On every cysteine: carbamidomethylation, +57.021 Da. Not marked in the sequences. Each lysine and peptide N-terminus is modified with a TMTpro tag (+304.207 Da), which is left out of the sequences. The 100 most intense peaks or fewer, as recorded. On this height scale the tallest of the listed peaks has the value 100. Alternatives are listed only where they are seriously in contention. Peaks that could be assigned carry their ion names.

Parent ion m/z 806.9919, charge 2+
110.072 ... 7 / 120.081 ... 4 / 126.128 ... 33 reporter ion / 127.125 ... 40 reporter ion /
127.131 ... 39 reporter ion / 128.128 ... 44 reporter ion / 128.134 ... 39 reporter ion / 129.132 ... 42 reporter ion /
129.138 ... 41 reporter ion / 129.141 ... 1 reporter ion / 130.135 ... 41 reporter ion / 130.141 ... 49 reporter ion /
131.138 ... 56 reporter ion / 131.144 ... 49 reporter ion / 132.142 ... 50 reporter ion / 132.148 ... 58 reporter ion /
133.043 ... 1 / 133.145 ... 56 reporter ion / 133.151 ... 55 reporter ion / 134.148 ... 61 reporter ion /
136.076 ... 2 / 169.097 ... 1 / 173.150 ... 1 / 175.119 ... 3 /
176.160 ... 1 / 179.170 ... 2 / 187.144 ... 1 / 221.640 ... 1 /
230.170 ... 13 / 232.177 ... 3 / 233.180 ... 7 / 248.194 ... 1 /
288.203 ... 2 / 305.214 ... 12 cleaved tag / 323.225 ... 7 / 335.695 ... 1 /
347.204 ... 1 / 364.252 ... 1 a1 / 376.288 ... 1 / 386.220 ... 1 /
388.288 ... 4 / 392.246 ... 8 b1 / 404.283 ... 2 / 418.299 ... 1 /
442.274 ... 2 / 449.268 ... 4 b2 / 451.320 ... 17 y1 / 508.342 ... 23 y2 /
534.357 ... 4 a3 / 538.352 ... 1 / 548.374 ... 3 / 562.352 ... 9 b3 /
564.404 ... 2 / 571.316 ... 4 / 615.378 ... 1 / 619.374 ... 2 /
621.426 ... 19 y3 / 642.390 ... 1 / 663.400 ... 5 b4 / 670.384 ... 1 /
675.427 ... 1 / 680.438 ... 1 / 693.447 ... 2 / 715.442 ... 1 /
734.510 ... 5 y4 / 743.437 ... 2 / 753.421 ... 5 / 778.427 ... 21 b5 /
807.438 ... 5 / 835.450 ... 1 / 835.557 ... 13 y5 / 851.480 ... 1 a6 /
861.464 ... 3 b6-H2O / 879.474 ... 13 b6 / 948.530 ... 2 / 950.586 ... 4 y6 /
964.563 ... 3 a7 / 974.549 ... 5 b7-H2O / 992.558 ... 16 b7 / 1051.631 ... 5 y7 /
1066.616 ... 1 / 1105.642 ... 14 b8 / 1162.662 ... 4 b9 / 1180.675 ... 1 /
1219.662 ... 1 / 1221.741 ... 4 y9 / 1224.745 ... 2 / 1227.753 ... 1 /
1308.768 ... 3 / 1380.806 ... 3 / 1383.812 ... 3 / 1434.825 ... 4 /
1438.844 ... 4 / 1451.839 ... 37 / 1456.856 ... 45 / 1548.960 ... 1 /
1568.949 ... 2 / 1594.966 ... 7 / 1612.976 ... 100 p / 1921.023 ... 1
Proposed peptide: SGLTDTILGK (prob. 0.99)
Elemental formula: C59[13C]14H127N13[15N]4O22; Theoretical neutral mass: 1611.9693 Da; Precursor error: -0.0 ppm; Matched intensity: 83%; Bond coverage: 9 of 9; Taxon: Python bivittatus; Neutral mass: 1611.969 Da; Order not fixed by the main ion series: none

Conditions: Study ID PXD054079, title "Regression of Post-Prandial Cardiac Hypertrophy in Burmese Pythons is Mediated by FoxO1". Sample origin: Python bivittatus. Sample conditions: material: heart ventricle tissue; mixed: pooled feeding timepoints (TMT multiplex). enzyme=trypsin. Mass spectrometer used: Q Exactive HF-X. The software merged each recognised isotope cluster into one peak at charge 1.